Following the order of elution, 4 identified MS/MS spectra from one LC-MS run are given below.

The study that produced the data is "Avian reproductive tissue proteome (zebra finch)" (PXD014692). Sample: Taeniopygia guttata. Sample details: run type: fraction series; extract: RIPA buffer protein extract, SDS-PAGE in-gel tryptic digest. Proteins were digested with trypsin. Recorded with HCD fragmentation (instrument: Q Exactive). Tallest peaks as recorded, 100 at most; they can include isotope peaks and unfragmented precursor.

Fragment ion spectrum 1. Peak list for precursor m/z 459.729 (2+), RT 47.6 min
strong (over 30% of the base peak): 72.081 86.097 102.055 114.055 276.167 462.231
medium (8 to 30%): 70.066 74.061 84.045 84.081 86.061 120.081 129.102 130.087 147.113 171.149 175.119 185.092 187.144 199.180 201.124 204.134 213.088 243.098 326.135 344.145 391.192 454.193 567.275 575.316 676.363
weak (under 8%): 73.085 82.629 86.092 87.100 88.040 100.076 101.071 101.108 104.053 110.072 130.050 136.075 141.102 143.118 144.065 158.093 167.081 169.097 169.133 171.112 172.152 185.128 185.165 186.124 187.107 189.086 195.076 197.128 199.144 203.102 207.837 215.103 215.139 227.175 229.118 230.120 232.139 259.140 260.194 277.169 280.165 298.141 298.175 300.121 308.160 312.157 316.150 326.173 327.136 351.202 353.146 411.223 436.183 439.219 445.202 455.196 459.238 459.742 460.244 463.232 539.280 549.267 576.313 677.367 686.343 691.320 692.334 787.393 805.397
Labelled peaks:
175.12,y1
276.17,y2
391.19,y3
462.23,y4
575.32,y5
676.36,y6
114.06,b1
243.10,b2
344.15,b3
158.09,y1-NH3
259.14,y2-NH3
445.20,y4-NH3
787.39,y7-H2O
326.14,b3-H2O
439.22,b4-H2O
86.06,a1
215.10,a2
316.15,a3
185.13,internal IA
187.14,internal TI-CO
197.13,internal TI-H2O
215.14,internal TI
74.06,imm T
84.05,imm E-H2O
86.10,imm L/I
88.04,imm D
102.06,imm E
87.10,imm L/I iso1
277.17,y2 iso1
327.14,b3-H2O iso1
463.23,y4 iso1
677.37,y6 iso1
Peptide matches:
* [Acetyl]-AETIADTR 99%

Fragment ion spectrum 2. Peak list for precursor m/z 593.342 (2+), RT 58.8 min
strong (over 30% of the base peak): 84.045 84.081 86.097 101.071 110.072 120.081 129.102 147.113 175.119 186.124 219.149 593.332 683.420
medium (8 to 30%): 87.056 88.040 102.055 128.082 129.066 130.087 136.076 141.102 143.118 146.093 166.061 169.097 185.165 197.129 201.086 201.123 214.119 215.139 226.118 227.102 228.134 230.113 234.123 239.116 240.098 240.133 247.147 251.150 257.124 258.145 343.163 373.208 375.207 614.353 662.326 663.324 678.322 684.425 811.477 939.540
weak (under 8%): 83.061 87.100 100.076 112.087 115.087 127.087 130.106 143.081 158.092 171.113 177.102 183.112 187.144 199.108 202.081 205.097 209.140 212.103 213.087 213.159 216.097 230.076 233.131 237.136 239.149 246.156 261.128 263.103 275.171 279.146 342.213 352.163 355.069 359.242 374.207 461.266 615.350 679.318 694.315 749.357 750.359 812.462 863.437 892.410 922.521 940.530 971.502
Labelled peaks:
175.12,y1
246.16,y2
359.24,y3
683.42,y6
342.21,y6²⁺
811.48,y7
939.54,y8
247.15,b2
375.21,b3
940.53,b8
158.09,y1-NH3
922.52,b8-H2O
219.15,a2
84.05,imm Q-NH3
86.10,imm L/I
101.07,imm Q
112.09,imm R-NH3
120.08,imm F
87.10,imm L/I iso1
684.43,y6 iso1
Peptide matches:
* FVQQPQVLAR 99%

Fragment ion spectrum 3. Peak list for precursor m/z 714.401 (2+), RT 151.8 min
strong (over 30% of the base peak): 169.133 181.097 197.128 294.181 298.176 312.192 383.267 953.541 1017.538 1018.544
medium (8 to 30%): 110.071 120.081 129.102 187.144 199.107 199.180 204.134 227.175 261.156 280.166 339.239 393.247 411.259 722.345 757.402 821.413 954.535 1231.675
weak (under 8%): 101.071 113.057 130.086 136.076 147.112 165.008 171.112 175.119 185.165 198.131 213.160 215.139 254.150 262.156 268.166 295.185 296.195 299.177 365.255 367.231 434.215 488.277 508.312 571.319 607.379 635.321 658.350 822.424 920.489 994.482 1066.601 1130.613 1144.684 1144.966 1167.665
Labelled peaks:
147.11,y1
204.13,y2
261.16,y3
488.28,y5
635.32,y6
722.35,y7
821.41,y8
920.49,y9
1017.54,y10
1130.61,y11
1231.68,y12
197.13,b2
298.18,b3
411.26,b4
508.31,b5
607.38,b6
129.10,y1-H2O
130.09,y1-NH3
571.32,y6-CH4SO
658.35,y7-CH4SO
953.54,y10-CH4SO
1167.67,y12-CH4SO
280.17,b3-H2O
393.25,b4-H2O
169.13,a2
383.27,a4
171.11,internal IG
181.10,internal PT-H2O
187.14,internal TL-CO
199.11,internal PT
215.14,internal TL
294.18,internal PTL-H2O
296.20,internal PVV
312.19,internal PTL
198.13,b2 iso1
295.19,internal PTL-H2O iso1
299.18,b3 iso1
1018.54,y10 iso1
Peptide matches:
* VPTLPVVSM[Oxidation]NIGGK 99%

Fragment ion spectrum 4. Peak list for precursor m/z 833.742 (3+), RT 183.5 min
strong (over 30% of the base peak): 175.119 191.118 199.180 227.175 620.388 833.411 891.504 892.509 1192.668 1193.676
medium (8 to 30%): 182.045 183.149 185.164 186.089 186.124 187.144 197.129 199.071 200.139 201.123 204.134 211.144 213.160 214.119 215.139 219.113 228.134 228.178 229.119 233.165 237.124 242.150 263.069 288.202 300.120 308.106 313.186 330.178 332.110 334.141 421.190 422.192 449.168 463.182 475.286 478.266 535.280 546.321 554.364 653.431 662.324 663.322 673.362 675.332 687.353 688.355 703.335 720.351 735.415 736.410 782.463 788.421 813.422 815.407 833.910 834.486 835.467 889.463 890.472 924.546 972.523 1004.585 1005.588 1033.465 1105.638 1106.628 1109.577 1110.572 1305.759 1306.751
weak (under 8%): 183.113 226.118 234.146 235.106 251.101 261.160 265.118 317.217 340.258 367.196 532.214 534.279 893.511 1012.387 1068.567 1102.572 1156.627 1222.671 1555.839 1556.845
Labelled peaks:
175.12,y1
835.47,y7
972.52,y8
1109.58,y9
1222.67,y10
1068.57,y18²⁺
263.07,b2
199.07,b2-CH4SO
300.12,b3-CH4SO
1110.57,y9 iso1
Peptide matches:
* DM[Oxidation]TSEQLDDILLHHTEIVFAR 90%